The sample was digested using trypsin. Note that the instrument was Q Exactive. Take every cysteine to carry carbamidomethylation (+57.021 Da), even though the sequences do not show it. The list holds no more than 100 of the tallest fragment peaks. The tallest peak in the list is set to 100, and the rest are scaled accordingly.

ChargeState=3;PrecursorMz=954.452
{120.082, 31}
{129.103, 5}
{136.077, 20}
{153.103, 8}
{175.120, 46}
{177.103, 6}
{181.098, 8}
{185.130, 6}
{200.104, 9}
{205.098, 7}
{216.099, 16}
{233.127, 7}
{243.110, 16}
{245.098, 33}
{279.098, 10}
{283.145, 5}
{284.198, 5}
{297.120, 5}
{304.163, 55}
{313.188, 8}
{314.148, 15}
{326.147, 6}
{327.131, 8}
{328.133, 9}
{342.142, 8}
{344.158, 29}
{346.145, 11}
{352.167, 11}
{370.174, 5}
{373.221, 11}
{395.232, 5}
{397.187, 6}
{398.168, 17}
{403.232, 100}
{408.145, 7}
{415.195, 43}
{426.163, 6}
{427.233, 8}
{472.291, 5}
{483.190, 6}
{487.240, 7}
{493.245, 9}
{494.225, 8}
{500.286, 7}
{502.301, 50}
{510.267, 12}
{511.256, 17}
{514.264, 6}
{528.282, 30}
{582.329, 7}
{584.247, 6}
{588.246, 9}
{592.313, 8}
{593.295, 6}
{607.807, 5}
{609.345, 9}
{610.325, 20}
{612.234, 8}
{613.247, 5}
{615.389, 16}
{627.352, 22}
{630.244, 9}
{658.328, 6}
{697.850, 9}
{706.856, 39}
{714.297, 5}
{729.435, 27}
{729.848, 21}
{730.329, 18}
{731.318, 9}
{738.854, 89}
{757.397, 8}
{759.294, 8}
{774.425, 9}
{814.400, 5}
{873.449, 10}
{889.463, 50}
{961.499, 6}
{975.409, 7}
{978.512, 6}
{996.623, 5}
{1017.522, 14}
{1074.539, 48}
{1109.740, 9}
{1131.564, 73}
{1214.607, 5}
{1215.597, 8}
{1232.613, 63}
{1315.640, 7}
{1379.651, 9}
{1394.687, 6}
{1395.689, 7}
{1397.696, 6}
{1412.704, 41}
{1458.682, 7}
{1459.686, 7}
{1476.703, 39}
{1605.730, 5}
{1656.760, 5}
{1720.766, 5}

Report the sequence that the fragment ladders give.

With a charge of 3+, the precursor at m/z 954.452 amounts to 2860.334 Da as a neutral molecule.

y ladder as read from the C-terminus, with water plus a proton (19.018) as the base:
y1 175.120: +156.102 = R
y2 304.163: +129.043 = E
y3 403.232: +99.069 = V
y4 502.301: +99.069 = V
y5 615.389: +113.088 = L/I
y6 729.435: +114.046 = N
y7 889.463: +160.028 = C(+57.02)
y8 1017.522: +128.059 = Q
y9 1074.539: +57.017 = G
y10 1131.564: +57.025 = G
y11 1232.613: +101.049 = T
y12 1379.651: +147.038 = M(+15.99)
y13 1476.703: +97.052 = P
y14 1605.730: +129.027 = E
y15 1720.766: +115.036 = D
Between the last y ion and the whole peptide (MH+): 1140.58 = residues left unassigned

With a proton (1.007) as the starting point, the b ladder from the N-terminus reads:
b2 216.099: +215.092 = possibly N + T, or Q + S (order not shown)
b3 344.158: +128.059 = Q
b4 415.195: +71.037 = A
b5 528.282: +113.087 = L/I
b6 627.352: +99.070 = V
b7 774.425: +147.073 = F
b9 978.512: +204.087 = possibly F + G (order not shown)

Given the precursor mass, the b ion at 978.512 and the y ion at 1720.766 break bonds that are 163.07 apart: Y

From these steps alone: (215.092 Da)QALVF(204.087 Da)YDEPM(ox)TGGQCNLVVER. Read L as L or I.

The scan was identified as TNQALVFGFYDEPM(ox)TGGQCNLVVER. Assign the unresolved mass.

Gap 215.092 -> TN (215.091)
Gap 204.087 -> GF (204.090)
Its calculated mass is 2860.316 Da, and the precursor gives 2860.334.

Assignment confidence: 98%
Peaks accounted for: 175.120 y1; 304.163 y2; 403.232 y3; 502.301 y4; 615.389 y5; 729.435 y6; 889.463 y7; 1017.522 y8; 1074.539 y9; 1131.564 y10; 1232.613 y11; 1379.651 y12; 1476.703 y13; 738.854 y13^2; 1605.730 y14; 1720.766 y15; 216.099 b2; 344.158 b3; 415.195 b4; 528.282 b5; 627.352 b6; 774.425 b7; 978.512 b9; 1214.607 y11-H2O; 1215.597 y11-NH3; 607.807 y11-H2O^2; 1412.704 y13-CH4SO; 1458.682 y13-H2O; 1459.686 y13-NH3; 706.856 y13-CH4SO^2; 729.848 y13-H2O^2; 326.147 b3-H2O; 327.131 b3-NH3; 397.187 b4-H2O; 398.168 b4-NH3; 510.267 b5-H2O; 511.256 b5-NH3; 609.345 b6-H2O; 610.325 b6-NH3; 757.397 b7-NH3; 500.286 a5; 177.103 internal-FG-CO; 185.130 internal-AL; 200.104 internal-QA; 205.098 internal-FG; 243.110 internal-NQ; 245.098 internal-PM(ox); 279.098 internal-YD; 284.198 internal-ALV; 313.188 internal-QAL; 314.148 internal-NQA; 328.133 internal-PM(ox)T-H2O; 346.145 internal-PM(ox)T; 352.167 internal-FGF; 408.145 internal-YDE; 427.233 internal-NQAL; 483.190 internal-GFYD; 487.240 internal-CNLV; 588.246 internal-PM(ox)TGGQ; 120.082 immonium F; 136.077 immonium Y